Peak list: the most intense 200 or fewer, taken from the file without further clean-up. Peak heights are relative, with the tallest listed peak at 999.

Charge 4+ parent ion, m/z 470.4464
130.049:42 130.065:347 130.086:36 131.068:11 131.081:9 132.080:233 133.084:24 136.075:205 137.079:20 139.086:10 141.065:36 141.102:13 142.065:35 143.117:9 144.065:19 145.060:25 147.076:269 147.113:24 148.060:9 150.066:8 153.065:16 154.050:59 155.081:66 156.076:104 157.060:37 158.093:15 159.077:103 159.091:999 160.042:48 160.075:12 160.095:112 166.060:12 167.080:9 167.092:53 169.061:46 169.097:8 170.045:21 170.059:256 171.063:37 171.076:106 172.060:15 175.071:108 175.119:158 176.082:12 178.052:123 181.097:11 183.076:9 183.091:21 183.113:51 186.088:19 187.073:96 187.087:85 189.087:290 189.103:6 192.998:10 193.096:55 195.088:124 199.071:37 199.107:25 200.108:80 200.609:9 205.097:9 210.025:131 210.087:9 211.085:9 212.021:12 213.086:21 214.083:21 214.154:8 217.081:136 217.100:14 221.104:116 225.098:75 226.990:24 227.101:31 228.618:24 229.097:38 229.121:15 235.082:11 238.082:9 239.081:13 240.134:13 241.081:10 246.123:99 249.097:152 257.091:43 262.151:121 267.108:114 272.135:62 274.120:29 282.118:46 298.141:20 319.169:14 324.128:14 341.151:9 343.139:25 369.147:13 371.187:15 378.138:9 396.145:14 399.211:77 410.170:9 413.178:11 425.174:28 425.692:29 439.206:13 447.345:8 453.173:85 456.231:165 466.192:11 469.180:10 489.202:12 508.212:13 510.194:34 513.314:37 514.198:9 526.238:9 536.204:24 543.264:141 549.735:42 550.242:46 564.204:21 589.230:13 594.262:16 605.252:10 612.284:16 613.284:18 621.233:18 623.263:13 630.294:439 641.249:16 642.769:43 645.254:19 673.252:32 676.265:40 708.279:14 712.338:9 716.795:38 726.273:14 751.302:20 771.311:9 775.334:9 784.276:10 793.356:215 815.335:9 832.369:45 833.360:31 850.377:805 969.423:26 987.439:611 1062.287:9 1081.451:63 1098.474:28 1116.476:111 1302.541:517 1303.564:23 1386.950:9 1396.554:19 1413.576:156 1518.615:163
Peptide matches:
1. SSWSEGEEHGYSSGHSR, probability 0.99
Matched intensity: 67%
Bond coverage: 14 of 16
Organism: Homo sapiens
Neutral mass: 1877.756 Da
Marked peaks: 175.119 is y1 | 262.151 is y2 | 399.211 is y3 | 200.108 is y3++ | 456.231 is y4 | 228.618 is y4++ | 543.264 is y5 | 272.135 is y5++ | 630.294 is y6 | 793.356 is y7 | 850.377 is y8 | 425.692 is y8++ | 987.439 is y9 | 1116.476 is y10 | 623.263 is y11++ | 1302.541 is y12 | 1518.615 is y14 | 175.071 is b2 | 158.093 is y1-NH3 | 439.206 is y4-NH3 | 526.238 is y5-NH3 | 612.284 is y6-H2O | 832.369 is y8-H2O | 833.360 is y8-NH3 | 969.423 is y9-H2O | 1098.474 is y10-H2O | 549.735 is y10-H2O++ | 642.769 is y12-H2O++ | 1413.576 is y13-H2O | 751.302 is y14-NH3++ | 157.060 is b2-H2O | 343.139 is b3-H2O | 147.076 is a2 | 466.192 is precursor-NH3++++ | 145.060 is int SG | 167.092 is int HG-CO | 189.087 is int SE-CO | 195.088 is int HG | 199.071 is int SE-H2O | 217.081 is int SE | 225.098 is int HS | 246.123 is int SW-CO | 249.097 is int EH-H2O | 267.108 is int EH | 274.120 is int SW | 282.118 is int SGH | 324.128 is int EHG | 453.173 is int GEEH | 136.075 is Y immonium | 159.091 is W immonium | 137.079 is Y immonium M+1 | 160.095 is W immonium M+1 | 200.609 is y3++ M+1 | 229.121 is y4++ M+1

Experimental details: The biological material was derived from Homo sapiens. Conditions of this sample: material: eccrine sweat; clinical group: healthy. The peptides come from proteins digested with trypsin. Mass spectrometer: Q Exactive Plus. Charge deconvolution was applied to those fragments whose charge was readable.